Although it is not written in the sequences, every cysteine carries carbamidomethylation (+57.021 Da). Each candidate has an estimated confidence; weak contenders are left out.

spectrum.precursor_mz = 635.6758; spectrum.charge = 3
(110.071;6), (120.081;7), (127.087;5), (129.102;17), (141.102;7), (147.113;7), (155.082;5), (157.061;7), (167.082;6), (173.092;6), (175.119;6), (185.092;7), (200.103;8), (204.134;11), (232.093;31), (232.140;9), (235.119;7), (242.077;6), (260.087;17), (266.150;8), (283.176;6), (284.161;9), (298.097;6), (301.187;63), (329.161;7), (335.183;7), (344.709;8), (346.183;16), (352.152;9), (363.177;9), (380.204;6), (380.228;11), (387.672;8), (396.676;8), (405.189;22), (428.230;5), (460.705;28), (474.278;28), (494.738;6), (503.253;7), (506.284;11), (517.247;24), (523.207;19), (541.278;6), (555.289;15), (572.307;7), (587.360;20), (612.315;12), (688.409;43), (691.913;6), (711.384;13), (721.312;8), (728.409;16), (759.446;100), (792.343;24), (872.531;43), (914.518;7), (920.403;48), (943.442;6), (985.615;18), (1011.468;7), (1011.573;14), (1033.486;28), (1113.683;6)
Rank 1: AGPHCPTAQLIATLKNGR
Probability: 99%
Precursor error: +0.3 ppm
Intensity explained: 60%
Cleavages seen: 13 of 17
Observed mass: 1904.006 Da
Order taken from the database: A1-H4, P6-T7
Assigned peaks: y1 175.119, y2 232.140, y3 346.183, y4 474.278, y5 587.360, y6 688.409, y6++ 344.709, y7 759.446, y7++ 380.228, y8 872.531, y9 985.615, y13++ 691.913, b4 363.177, b5 523.207, b7 721.312, b8 792.343, b8++ 396.676, b9 920.403, b9++ 460.705, b10 1033.486, b10++ 517.247, b7-H2O++ 352.152, b8-H2O++ 387.672, a4 335.183, int(GP-CO) 127.087, int(GP) 155.082, int(TA) 173.092, int(AQ) 200.103, int(PH) 235.119, int(HC) 298.097, immonium H 110.071

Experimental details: The biological source of the sample is Homo sapiens. Sample details: clinical group: histologically normal; time: adult; material: platelets; extract: SDS-PAGE gel protein fractionation; method: gel fractionation, LTQ Orbitrap Elite; fraction: 22. The proteins underwent trypsin digestion. Acquired with HCD fragmentation.